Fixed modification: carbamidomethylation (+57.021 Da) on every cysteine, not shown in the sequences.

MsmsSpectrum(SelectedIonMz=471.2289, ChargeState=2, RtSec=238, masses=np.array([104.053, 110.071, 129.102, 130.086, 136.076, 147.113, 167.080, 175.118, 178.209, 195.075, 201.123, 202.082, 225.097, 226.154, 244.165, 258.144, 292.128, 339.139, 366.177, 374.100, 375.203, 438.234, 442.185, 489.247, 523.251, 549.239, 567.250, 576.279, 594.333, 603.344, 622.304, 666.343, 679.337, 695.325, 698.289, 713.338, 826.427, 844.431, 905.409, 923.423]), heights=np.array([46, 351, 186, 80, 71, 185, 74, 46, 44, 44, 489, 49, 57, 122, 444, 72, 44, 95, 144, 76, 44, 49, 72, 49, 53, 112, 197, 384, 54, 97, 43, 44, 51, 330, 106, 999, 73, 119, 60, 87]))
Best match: DIHSNMPK (prob. 0.99)
Elemental formula: C39H64N12O13S; Monoisotopic mass: 940.4437 Da; Mass error: -0.4 ppm; Backbone bonds with an ion: 7 of 7; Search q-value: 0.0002; Neutral mass: 940.443 Da; Residues whose order the peaks leave open: none
Labelled peaks: imm. M = 104.053 | imm. H = 110.071 | y1-H2O = 129.102 | y1-NH3 = 130.086 | y1 = 147.113 | a2 = 201.123 | internal SN = 202.082 | internal HS = 225.097 | y2-H2O = 226.154 | y2 = 244.165 | internal HSN = 339.139 | b3 = 366.177 | y3 = 375.203 | y4 = 489.247 | b5-H2O = 549.239 | b5 = 567.250 | y5 = 576.279 | y6-H2O = 695.325 | b6 = 698.289 | y6 = 713.338 | y7 = 826.427

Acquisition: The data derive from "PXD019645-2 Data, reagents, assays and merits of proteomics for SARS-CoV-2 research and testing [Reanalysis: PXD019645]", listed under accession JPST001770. Digestion was done with trypsin. Acquisition instrument: Orbitrap Fusion Lumos.